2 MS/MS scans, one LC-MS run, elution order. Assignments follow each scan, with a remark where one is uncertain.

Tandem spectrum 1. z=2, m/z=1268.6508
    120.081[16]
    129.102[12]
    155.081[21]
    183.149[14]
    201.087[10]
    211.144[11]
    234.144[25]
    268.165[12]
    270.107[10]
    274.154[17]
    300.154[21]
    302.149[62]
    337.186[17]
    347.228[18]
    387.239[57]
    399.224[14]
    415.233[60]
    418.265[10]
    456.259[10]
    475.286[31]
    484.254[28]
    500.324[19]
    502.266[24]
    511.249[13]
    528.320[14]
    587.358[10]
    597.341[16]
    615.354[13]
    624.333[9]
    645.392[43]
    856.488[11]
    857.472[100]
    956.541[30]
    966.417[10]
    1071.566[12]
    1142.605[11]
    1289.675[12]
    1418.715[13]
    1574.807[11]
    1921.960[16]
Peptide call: LPGFLSPSYGVEFADVPN[+0.9840]GLGALSK, 98%
Peak identities: {"y9": 857.472, "internal PGF": 302.149, "b4": 415.233, "a4": 387.239, "y7": 645.392, "y5": 475.286, "y10": 956.541, "y2": 234.144, "internal PGFLS": 502.266, "internal PG": 155.081, "a5": 500.324, "y3": 347.228, "y19": 1921.960, "b6-H2O": 597.341, "immonium F": 120.081, "b5": 528.320, "a2": 183.149, "b6": 615.354, "internal PN[+0.9840]GLGA": 511.249, "y14": 1418.715, "y11": 1071.566, "b3": 268.165, "y13": 1289.675, "y1-H2O": 129.102, "b2": 211.144, "y16": 1574.807, "y12": 1142.605, "internal PN[+0.9840]G": 270.107, "y4": 418.265, "a6": 587.358}

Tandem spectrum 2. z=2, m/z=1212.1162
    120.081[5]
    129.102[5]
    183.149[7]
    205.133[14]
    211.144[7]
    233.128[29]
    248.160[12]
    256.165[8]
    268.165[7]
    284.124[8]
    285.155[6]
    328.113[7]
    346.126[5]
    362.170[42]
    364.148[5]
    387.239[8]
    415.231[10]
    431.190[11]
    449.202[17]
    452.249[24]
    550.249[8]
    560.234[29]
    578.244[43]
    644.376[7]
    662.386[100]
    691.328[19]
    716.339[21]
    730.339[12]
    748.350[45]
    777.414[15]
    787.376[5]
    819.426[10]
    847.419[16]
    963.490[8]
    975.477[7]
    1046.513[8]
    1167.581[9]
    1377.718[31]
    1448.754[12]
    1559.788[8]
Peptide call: AFE[+14.0157]SELGVQAPLGFWDPIGFTK, 35%; alternatively something unlisted, 65%
Peak identities: {"y6": 662.386, "b7": 748.350, "b5": 578.244, "b3": 362.170, "y12": 1377.718, "b5-H2O": 560.234, "y4": 452.249, "internal PLGFWD": 716.339, "b6": 691.328, "b4": 449.202, "b8": 847.419, "y7": 777.414, "b7-H2O": 730.339, "y13": 1448.754, "y2": 248.160, "b4-H2O": 431.190, "internal PLGF": 415.231, "a8": 819.426, "y10": 1167.581, "y8": 963.490, "a5": 550.249, "y14-NH3": 1559.788, "b10": 1046.513, "internal PLG": 268.165, "internal PL-CO": 183.149, "internal PL": 211.144, "y6-H2O": 644.376, "b9": 975.477, "internal GVQ": 285.155, "y1-H2O": 129.102, "immonium F": 120.081}

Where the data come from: The sample was prepared from Prorocentrum donghaiense. Trypsin digestion, Strata-X C18 desalting, high-pH reversed-phase fractionation into 10 fractions, each analysed twice by nano-LC-MS/MS on a Q Exactive HF, data-dependent top-30 acquisition, label-free. The sample: material: cells (field phytoplankton); setting: coastal sea, dinoflagellate bloom area; extract: tryptic peptides, high-pH reversed-phase fraction. Peptides were produced with trypsin as the protease. How were the spectra acquired? On Q Exactive HF, using HCD.